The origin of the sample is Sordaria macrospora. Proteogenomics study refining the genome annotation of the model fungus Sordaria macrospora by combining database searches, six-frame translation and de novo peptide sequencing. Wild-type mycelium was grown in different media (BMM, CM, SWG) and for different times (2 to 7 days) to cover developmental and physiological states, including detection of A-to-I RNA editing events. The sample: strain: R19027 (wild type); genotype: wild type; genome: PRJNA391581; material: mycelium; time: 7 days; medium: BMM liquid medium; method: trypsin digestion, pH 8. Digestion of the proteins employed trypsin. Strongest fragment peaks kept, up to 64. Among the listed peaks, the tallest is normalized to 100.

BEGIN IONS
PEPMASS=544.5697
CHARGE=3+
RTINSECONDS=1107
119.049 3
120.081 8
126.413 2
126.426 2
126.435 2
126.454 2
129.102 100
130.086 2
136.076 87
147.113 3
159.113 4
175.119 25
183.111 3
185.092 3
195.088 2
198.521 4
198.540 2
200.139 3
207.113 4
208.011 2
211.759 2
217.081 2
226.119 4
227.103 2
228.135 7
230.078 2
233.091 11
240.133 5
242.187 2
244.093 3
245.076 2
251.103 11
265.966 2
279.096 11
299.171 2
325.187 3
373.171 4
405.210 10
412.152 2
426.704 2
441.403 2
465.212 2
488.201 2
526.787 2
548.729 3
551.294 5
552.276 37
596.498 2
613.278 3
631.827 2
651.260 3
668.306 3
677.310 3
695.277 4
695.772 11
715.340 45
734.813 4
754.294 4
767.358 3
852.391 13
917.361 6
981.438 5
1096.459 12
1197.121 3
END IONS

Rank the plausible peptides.
YDEKDEHYFTER (confidence 0.99)

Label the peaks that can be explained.
Imm-F 120.081, Imm-Y 136.076, y(1) 175.119, internal DE-CO 217.081, internal DE 245.076, a(2) 251.103, b(2) 279.096, internal DEK 373.171, y(3) 405.210, y(6)²⁺ 426.704, internal DEKD 488.201, y(8)²⁺ 548.729, y(4) 552.276, b(5) 651.260, y(10)-H2O²⁺ 668.306, y(10)²⁺ 677.310, y(5) 715.340, y(11)²⁺ 734.813, y(6) 852.391, b(7) 917.361, y(7) 981.438, y(8) 1096.459

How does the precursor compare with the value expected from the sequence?
Calc. m/z 544.5706, error -1.6 ppm.

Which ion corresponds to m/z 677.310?
Assignment for m/z 677.310: y(10)²⁺, i.e. the last 10 residues (EKDEHYFTER), charge 2+.